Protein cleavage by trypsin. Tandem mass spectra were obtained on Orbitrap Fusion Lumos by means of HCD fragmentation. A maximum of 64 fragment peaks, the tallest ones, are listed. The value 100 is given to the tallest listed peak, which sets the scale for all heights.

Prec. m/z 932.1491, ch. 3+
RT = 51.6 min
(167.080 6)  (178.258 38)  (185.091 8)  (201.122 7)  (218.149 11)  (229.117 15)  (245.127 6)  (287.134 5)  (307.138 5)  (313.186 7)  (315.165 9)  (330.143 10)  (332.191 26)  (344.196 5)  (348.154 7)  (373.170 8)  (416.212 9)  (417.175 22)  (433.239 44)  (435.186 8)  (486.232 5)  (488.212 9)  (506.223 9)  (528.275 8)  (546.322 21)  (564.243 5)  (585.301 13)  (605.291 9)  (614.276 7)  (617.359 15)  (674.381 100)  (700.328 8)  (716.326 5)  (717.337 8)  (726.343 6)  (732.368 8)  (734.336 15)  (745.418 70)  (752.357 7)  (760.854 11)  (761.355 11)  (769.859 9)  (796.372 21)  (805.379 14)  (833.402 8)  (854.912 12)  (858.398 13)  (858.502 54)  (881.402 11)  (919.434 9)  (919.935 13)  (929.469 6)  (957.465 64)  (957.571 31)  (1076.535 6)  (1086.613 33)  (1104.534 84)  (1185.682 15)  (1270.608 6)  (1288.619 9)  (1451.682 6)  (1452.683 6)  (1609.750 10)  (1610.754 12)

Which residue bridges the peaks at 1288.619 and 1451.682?
It works out to 163.063, which fits tyrosine (Y) (residue mass 163.063).

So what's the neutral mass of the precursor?
Mass (neutral) 2793.425 Da, computed as (m/z − 1.00728) × 3.

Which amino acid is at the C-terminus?
K, lysine.

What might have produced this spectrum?
1. KEDPSGPFVFPSYSAVEVIAGAITNAK, probability 0.99

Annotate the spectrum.
167.080 -> internal PS-H2O; 185.091 -> internal PS; 201.122 -> y2-NH3+; 218.149 -> y2+; 229.117 -> internal VE; 245.127 -> internal PF; 287.134 -> internal TNA; 313.186 -> internal IAGA; 315.165 -> y3-NH3+; 330.143 -> internal PSY-H2O; 332.191 -> y3+; 344.196 -> internal PFV; 348.154 -> internal PSY; 373.170 -> b3+; 416.212 -> y4-NH3+; 433.239 -> y4+; 435.186 -> internal PSYS; 486.232 -> internal PSGPF; 506.223 -> internal PSYSA; 546.322 -> y5+; 585.301 -> internal PSGPFV; 605.291 -> internal PSYSAV; 614.276 -> b6+; 617.359 -> y6+; 674.381 -> y7+; 717.337 -> b13-H2O++; 726.343 -> b13++; 745.418 -> y8+; 760.854 -> b14-H2O++; 761.355 -> b14-H2O++ iso1; 769.859 -> b14++; 796.372 -> b15-H2O++; 805.379 -> b15++; 854.912 -> b16++; 858.398 -> b8+; 858.502 -> y9+; 919.434 -> b17++; 919.935 -> b17++ iso1; 929.469 -> a9+; 957.465 -> b9+; 957.571 -> y10+; 1076.535 -> a10+; 1086.613 -> y11+; 1104.534 -> b10+; 1185.682 -> y12+; 1270.608 -> b12-H2O+; 1288.619 -> b12+; 1451.682 -> b13+; 1452.683 -> b13+ iso1; 1609.750 -> b15+; 1610.754 -> b15+ iso1

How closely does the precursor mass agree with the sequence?
Taking 932.1481 as the calculated m/z, the error equals +1.1 ppm.

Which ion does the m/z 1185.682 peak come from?
The peak at m/z 1185.682 belongs to y12+, i.e. the last 12 residues (VEVIAGAITNAK), charge 1+.

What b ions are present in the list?
b3, b6, b8, b9, b10, b12, b13, b14, b15, b16 and b17.

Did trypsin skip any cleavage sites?
The count is 1, after K1.